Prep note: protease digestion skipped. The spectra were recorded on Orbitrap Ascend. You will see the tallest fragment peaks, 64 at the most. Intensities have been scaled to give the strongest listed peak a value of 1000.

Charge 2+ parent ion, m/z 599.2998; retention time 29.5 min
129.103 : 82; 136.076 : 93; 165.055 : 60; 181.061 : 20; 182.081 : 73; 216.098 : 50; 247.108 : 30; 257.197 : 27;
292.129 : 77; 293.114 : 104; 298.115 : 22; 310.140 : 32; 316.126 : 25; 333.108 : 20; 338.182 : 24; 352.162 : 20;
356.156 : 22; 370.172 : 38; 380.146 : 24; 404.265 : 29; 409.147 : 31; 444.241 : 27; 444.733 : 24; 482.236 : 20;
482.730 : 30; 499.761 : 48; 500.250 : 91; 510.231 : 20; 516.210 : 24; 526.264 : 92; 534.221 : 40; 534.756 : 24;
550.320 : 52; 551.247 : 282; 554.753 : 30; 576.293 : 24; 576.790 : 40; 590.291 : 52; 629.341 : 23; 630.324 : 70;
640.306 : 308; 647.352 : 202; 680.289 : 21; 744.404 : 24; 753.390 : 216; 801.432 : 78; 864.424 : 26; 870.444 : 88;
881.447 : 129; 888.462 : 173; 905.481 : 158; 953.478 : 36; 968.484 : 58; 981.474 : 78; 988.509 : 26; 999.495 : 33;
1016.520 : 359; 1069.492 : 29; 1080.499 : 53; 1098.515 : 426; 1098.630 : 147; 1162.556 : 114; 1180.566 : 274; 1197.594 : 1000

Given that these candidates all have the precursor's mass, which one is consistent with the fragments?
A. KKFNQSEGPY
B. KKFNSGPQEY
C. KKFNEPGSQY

C (KKFNEPGSQY). Per candidate, the matched b and y ions number 6 for A, 7 for B and 13 for C.

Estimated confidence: 0.99
Assignments: 1197.59 [parent], 1016.52 [b9], 551.25 [y5], 647.35 [b5], 888.46 [b8], 293.11 [y2-NH3], 136.08 [imm Y], 500.25 [b9-NH3 2+], 870.44 [b8-H2O], 801.43 [b7], 292.13 [y2-H2O], 182.08 [y1], 630.32 [b5-NH3], 590.29 [parent-H2O 2+], 499.76 [b9-H2O 2+], 534.22 [y5-NH3], 370.17 [int. PGSQ], 999.50 [b9-NH3], 310.14 [y2], 1069.49 [y9], 404.27 [b3], 257.20 [b2], 744.40 [b6], 380.15 [y3-NH3], 444.73 [b8 2+], 629.34 [b5-H2O], 680.29 [y6]